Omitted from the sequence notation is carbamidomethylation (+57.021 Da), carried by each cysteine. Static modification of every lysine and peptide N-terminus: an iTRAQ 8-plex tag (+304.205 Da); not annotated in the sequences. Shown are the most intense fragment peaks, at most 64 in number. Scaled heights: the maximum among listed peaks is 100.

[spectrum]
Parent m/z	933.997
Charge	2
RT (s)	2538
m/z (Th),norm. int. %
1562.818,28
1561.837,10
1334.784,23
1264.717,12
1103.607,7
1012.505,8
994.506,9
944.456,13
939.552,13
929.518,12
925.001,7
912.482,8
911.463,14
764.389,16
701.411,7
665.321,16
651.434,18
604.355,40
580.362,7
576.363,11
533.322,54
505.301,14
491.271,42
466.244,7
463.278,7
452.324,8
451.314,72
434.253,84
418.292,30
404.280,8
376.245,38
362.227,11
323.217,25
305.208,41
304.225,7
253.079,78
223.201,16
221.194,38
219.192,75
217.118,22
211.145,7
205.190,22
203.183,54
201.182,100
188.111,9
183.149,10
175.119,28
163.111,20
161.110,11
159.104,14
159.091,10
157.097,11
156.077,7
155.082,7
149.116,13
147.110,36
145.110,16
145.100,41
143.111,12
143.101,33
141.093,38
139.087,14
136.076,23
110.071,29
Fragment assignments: [(451.314, "y1"), (580.362, "y2"), (1103.607, "y6"), (376.245, "b1"), (505.301, "b2"), (665.321, "b3"), (764.389, "b4"), (911.463, "b5"), (1012.505, "b6"), (994.506, "b6-H2O"), (925.001, "precursor-H2O²⁺")]
Call: AECVFTFQEK (prob. 90%)
Explained intensity: 14%; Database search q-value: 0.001; From protein: Dynein heavy chain, cytoplasmic (C7M84_025389, A0A3R7PSP3); Position in protein: 828-837; Taxon: Penaeus vannamei; Precursor neutral mass: 1865.979 Da; Cleavage: one end was not made by the enzyme; Order not shown by the fragments: F7-Q8

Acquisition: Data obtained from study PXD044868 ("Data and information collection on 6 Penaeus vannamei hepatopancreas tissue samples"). The sample material stems from Penaeus vannamei. Sample conditions: material: hepatopancreas; treatment: white spot syndrome virus infection; time: 12 h post infection. Proteins were cut into peptides with trypsin. Analysis was carried out on Q Exactive HF.